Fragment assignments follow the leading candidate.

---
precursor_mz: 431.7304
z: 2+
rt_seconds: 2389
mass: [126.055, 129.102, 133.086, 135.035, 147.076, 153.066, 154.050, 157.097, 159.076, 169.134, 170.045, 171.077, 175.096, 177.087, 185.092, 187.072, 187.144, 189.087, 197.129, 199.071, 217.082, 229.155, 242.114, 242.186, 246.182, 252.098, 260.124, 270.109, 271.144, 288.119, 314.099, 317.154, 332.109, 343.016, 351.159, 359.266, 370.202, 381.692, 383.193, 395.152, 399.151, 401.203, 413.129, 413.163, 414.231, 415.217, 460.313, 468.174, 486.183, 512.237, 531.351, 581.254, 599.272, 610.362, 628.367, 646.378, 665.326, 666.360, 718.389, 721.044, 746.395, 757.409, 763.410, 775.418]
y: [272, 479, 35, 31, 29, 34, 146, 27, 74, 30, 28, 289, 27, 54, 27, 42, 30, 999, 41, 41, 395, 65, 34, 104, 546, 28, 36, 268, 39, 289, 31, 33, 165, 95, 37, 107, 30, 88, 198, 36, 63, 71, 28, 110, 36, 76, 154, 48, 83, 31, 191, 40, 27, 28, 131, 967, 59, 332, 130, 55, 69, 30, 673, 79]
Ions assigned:
  246.182 y2 +KV
  359.266 y3 +I
  460.313 y4 +T
  531.351 y5 +A
  646.378 y6 +D
  775.418 y7 +E
  217.082 b2 +SE
  332.109 b3 +D
  229.155 y2-NH3
  628.367 y6-H2O
  757.409 y7-H2O
  199.071 b2-H2O
  314.099 b3-H2O
  486.183 b5-H2O
  599.272 b6-H2O
  189.087 a2
  159.076 internal DA-CO
  187.072 internal DA
  242.186 internal IK
  270.109 internal DAT-H2O
  288.119 internal DAT
  401.203 internal DATI
Plausible peptides:
- SEDATIKV, 99%
Theoretical neutral mass: 861.4444 Da
Precursor mass error: +2.2 ppm
Share of listed intensity explained: 55%
Bond coverage: 6 of 7
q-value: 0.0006
Protein match: Platelet-activating factor acetylhydrolase IB subunit beta (PAFAH1B1, P43034)
Residues: 127-134
Order not fixed by the main ion series: K7-V8

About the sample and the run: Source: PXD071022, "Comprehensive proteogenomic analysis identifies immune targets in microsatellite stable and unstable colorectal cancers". Organism: Homo sapiens. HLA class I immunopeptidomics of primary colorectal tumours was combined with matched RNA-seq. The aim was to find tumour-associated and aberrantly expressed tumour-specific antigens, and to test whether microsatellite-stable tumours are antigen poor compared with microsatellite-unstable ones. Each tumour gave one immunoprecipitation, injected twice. Sample conditions: material: primary tumor tissue (large intestine); clinical group: mucinous adenocarcinoma; extract: HLA class I peptides (W6/32 immunoprecipitation). The samples were not digested with a protease. For these measurements the instrument was Orbitrap Ascend.